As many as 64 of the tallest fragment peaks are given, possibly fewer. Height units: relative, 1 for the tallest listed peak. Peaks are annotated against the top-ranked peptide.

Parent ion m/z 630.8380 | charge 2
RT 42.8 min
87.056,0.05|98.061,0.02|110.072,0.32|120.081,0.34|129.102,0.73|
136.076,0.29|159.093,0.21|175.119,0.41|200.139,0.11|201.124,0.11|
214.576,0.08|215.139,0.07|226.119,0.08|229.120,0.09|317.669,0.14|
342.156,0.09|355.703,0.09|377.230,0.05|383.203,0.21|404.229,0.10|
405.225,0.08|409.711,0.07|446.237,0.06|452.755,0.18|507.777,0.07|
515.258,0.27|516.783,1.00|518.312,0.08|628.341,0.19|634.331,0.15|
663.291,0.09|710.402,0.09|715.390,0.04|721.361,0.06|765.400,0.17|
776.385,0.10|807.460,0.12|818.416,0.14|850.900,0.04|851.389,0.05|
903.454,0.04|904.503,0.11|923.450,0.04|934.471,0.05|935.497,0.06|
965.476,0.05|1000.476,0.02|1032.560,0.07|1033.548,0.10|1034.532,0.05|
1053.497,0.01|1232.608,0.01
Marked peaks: y1+ at 175.12, y5+ at 515.26, y6+ at 628.34, y7+ at 765.40, y7++ at 383.20, y10+ at 1032.56, y10++ at 516.78, b2+ at 229.12, y10-H2O++ at 507.78, a2+ at 201.12, internal PGLH at 405.23, internal PGLHL at 518.31, immonium H at 110.07
Likeliest peptide: LDPGLHLGPGER
Match confidence: 0.99
Modified residues: none | Formula: C55H89N17O17 | Calculated monoisotopic mass: 1259.6622 Da | Backbone bonds with an ion: 5 of 11 | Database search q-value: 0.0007 | Species: Mus musculus | Stretches of unproven order: L1-D2, P3-L5, G8-E11
Probably mixed in: GRPPNVGSAEFLDNTDAK (3+), giving y6+ at 663.29, y7+ at 776.39, y8+ at 923.45, b10+ at 965.48

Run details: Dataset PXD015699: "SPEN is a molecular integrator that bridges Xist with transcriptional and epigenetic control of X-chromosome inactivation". The specimen is from Mus musculus. Recorded for this sample: material: nuclear extract; extract: GFP-trap immunoprecipitate. The enzyme used for digestion was trypsin. MS instrument: Q Exactive HF-X | fragmentation: HCD.